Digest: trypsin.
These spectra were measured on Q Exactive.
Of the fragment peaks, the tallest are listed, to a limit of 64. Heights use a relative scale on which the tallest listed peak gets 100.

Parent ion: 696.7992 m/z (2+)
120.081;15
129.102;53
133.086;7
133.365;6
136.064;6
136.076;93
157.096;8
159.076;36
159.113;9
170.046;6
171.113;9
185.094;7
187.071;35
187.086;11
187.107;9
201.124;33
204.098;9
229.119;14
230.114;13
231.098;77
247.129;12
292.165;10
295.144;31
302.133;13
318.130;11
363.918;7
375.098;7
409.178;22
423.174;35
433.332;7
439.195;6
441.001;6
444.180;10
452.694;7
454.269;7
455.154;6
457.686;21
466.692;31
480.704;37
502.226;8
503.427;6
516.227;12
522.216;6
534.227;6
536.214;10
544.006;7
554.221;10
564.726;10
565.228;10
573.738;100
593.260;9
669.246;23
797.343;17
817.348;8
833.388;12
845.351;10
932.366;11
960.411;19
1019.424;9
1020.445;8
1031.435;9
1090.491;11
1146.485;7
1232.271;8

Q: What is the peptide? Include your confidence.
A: DAYKDDHSVDID, high

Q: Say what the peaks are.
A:
m/z 136.076: Imm-Y
m/z 159.076: a(2)
m/z 159.113: int(SV-CO)
m/z 187.071: b(2)
m/z 187.107: int(SV)
m/z 229.119: y(2)-H2O
m/z 247.129: y(2)
m/z 292.165: int(YK)
m/z 302.133: int(SVD)
m/z 423.174: b(7)²⁺
m/z 439.195: int(DHSV)
m/z 455.154: int(DDHS)
m/z 457.686: b(8)-H2O²⁺
m/z 466.692: b(8)²⁺
m/z 516.227: b(9)²⁺
m/z 564.726: b(10)-H2O²⁺
m/z 565.228: b(10)-NH3²⁺
m/z 573.738: b(10)²⁺
m/z 593.260: b(5)
m/z 817.348: a(7)
m/z 845.351: b(7)
m/z 932.366: b(8)
m/z 1031.435: b(9)
m/z 1146.485: b(10)